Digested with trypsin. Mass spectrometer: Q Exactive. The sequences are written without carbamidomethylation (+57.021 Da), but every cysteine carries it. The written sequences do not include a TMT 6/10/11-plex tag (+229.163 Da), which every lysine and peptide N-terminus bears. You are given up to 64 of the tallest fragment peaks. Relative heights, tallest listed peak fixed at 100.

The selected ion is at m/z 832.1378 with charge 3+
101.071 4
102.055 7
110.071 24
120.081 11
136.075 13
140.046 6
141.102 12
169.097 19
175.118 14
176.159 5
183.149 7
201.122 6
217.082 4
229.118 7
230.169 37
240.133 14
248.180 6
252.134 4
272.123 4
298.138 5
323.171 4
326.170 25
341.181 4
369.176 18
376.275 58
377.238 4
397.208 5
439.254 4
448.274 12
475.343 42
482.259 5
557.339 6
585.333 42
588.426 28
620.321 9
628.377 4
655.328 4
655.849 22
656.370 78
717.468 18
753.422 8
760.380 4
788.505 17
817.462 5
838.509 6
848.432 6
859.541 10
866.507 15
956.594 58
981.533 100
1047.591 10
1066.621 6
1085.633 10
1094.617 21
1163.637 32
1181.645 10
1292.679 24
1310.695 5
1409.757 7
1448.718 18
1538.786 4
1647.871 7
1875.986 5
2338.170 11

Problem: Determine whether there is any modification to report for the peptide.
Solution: Modifications to report: none.

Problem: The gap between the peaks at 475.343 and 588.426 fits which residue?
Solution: That is a gap of 113.083, so it matches leucine or isoleucine (L/I) (residue mass 113.084).

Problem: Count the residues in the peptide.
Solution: Its length is 19 residues.

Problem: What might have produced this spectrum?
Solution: FAHAPLDLSEVEPAAEIVK
Est. probability: 99%
Competing matches: -

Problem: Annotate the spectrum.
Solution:
mz,ion
376.275,y1
475.343,y2
588.426,y3
717.468,y4
788.505,y5
859.541,y6
956.594,y7
1085.633,y8
377.238,b1
448.274,b2
585.333,b3
656.370,b4
753.422,b5
866.507,b6
981.533,b7
1094.617,b8
1181.645,b9
1310.695,b10
655.849,b10^2
1409.757,b11
482.259,b7-H2O^2
1163.637,b9-H2O
1292.679,b10-H2O
557.339,a3
628.377,a4
838.509,a6
1066.621,a8
141.102,int. AP-CO
169.097,int. AP
201.122,int. LS
217.082,int. SE
229.118,int. LD
240.133,int. PAA
272.123,int. AAE
298.138,int. EPA
326.170,int. PLD
369.176,int. EPAA
397.208,int. APLD
439.254,int. PLDL
655.328,int. PLDLSE
102.055,immonium E
110.071,immonium H
120.081,immonium F
230.169,tag ion

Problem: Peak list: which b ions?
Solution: b1, b2, b3, b4, b5, b6, b7, b8, b9, b10 and b11.

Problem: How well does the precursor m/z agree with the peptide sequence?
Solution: From the calculated m/z, 832.1368, an error of +1.2 ppm follows.

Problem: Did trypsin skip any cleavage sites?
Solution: The peptide contains none.